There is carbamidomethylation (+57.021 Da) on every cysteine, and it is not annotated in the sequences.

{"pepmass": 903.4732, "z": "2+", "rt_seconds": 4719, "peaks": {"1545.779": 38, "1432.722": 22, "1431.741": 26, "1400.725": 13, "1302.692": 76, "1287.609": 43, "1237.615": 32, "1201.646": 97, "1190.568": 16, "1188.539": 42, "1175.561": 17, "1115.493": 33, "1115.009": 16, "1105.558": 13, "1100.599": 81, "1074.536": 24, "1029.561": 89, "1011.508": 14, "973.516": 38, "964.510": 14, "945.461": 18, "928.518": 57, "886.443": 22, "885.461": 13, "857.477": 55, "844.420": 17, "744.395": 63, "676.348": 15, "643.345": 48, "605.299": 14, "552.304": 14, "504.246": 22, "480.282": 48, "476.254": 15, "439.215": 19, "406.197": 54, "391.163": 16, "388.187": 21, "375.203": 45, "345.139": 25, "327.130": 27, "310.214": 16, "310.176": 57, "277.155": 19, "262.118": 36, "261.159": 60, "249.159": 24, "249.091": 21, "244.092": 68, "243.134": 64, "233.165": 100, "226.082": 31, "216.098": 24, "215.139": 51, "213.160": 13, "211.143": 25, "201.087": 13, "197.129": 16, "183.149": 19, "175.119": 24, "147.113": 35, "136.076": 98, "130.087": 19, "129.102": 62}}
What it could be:
1. LFNETTATALTYGIYK, probability 0.99
PTMs: none
Elemental formula: C84H128N18O26
Monoisotopic mass: 1804.9247 Da
Mass error: +3.9 ppm
Bond coverage: 13 of 15
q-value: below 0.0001
Observed mass: 1804.932 Da
Labelled peaks:
233.165,a2
136.076,Y immonium
1201.646,y11
1029.561,y9
1100.599,y10
1302.692,y12
244.092,int(NE)
744.395,y6
129.102,y1-H2O
261.159,b2
928.518,y8
310.176,y2
857.477,y7
215.139,int(LT)
643.345,y5
480.282,y4
375.203,b3
1545.779,y14
262.118,int(FN)
147.113,y1
226.082,int(NE-H2O)
327.130,int(NET-H2O)
1431.741,y13
345.139,int(NET)
249.159,int(IY-CO)
216.098,int(NE-CO)
504.246,b4
277.155,int(IY)
130.087,y1-NH3
197.129,int(LT-H2O)
391.163,int(FNE)
476.254,a4
605.299,b5
Likely co-fragmented peptide: ELYIVNETYEIYEK, 2+, precursor 903.45. Ions: b2 243.134, b3 406.197, y4 552.304, y7 945.461, y9 1188.539, y10 1287.609

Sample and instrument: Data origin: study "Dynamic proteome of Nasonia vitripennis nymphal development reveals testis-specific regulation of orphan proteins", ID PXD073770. Organism: Nasonia vitripennis. Proteins were digested with trypsin. Instrument used: Q Exactive HF.